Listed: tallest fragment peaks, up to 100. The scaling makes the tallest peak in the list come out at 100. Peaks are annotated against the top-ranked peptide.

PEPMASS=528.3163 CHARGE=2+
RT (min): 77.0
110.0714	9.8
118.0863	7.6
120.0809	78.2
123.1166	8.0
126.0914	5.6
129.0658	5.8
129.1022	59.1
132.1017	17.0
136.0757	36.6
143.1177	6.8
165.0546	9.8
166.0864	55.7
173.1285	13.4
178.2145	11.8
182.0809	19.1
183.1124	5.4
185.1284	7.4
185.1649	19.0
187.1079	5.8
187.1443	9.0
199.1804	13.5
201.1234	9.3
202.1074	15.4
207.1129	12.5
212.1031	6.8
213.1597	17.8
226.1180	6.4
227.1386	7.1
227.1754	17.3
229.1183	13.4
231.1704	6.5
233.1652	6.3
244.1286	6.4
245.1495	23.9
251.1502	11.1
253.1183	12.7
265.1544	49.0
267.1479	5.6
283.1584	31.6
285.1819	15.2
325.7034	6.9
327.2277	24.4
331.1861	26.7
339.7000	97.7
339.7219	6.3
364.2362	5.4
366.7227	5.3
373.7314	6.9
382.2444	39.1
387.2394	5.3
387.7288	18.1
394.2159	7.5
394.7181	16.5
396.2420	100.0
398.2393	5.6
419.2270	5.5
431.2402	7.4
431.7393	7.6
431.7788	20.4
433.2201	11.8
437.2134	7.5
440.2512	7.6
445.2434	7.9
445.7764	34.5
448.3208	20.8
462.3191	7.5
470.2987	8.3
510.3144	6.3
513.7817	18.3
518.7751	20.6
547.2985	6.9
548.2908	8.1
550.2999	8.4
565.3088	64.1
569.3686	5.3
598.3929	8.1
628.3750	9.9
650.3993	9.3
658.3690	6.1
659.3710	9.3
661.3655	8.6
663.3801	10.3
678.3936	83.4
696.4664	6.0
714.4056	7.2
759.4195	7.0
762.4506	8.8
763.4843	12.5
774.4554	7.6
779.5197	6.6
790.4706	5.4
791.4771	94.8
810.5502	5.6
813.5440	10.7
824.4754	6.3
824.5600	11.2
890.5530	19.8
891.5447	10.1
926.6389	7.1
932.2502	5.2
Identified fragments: 166.0864 is y1 +F, 265.1544 is y2 +V, 628.3750 is y5 +HLL, 244.1286 is b2 +KD, 565.3088 is b5 +ALH, 283.1584 is b5^2, 678.3936 is b6 +L, 339.7000 is b6^2, 791.4771 is b7 +L, 396.2420 is b7^2, 890.5530 is b8 +V, 445.7764 is b8^2, 226.1180 is b2-H2O, 547.2985 is b5-H2O, 661.3655 is b6-NH3, 331.1861 is b6-NH3^2, 774.4554 is b7-NH3, 387.2394 is b7-H2O^2, 387.7288 is b7-NH3^2, 650.3993 is a6, 763.4843 is a7, 185.1284 is internal AL, 185.1649 is internal LV-CO, 199.1804 is internal LL-CO, 213.1597 is internal LV, 227.1754 is internal LL, 251.1502 is internal LH, 364.2362 is internal LHL, 437.2134 is internal DALH, 110.0714 is immonium H, 120.0809 is immonium F
Shortlist:
1) KDALHLLVF (prob. 0.99)
Mods: none; Molecular formula: C51H82N12O12; Monoisotopic mass: 1054.6175 Da; Share of listed intensity explained: 55%; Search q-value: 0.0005; Source protein: Integrin beta-5 (ITGB5, P18084); Protein positions: 267-275; Taxon: Homo sapiens; Order not fixed by the main ion series: K1-D2, A3-L4

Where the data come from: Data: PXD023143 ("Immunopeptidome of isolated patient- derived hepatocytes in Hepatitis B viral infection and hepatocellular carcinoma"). Species of origin: Homo sapiens. These peptides were analyzed without prior protease digestion. Spectra were recorded on Orbitrap Fusion Lumos using HCD fragmentation.